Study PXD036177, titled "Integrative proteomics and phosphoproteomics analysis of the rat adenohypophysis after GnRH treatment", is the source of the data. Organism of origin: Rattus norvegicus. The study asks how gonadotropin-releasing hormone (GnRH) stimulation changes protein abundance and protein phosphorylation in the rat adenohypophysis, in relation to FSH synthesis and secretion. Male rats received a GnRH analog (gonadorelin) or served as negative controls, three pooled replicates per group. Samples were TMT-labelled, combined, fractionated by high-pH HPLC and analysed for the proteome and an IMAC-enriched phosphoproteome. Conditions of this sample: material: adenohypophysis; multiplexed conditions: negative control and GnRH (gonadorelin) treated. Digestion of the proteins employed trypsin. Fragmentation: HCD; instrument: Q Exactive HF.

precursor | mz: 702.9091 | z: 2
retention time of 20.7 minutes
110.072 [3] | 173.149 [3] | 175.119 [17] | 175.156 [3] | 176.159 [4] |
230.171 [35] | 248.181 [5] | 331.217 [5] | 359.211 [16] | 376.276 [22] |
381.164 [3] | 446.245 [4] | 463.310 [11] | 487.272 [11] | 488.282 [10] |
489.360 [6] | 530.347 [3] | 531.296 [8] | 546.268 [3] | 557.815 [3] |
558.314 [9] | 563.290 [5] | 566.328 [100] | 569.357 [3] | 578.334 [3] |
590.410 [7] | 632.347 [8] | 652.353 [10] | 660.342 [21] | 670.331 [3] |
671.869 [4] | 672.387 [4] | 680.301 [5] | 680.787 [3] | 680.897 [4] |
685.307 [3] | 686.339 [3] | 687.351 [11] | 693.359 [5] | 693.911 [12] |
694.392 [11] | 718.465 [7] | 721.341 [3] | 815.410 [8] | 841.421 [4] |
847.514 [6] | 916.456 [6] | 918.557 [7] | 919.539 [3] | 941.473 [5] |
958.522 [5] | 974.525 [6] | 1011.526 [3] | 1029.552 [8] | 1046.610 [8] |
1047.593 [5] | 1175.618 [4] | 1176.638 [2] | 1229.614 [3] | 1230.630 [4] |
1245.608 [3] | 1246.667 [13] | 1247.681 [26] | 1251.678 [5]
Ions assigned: 230.171 [tag ion], 331.217 [a1], 359.211 [b1], 376.276 [y1], 487.272 [b2], 489.360 [y2], 558.314 [b3], 590.410 [y3], 670.331 [b4-NH3], 687.351 [b4], 693.911 [precursor-H2O^2], 694.392 [precursor-NH3^2], 718.465 [y4], 815.410 [b5], 847.514 [y5], 916.456 [b6], 918.557 [y6], 1011.526 [b7-H2O], 1029.552 [b7], 1046.610 [y7]
Best match: [TMT6plex]-EQAEQTLK[TMT6plex]
Confidence in the match: secure, 99%
PTMs: a TMT 6/10/11-plex tag on the N-terminus and a TMT 6/10/11-plex tag on K8
Elemental formula: C55[13C]8H107N13[15N]2O20
Precursor error: +0.8 ppm
Share of listed intensity explained: 36%
Bonds covered: 7 of 7
Order not fixed by the main ion series: none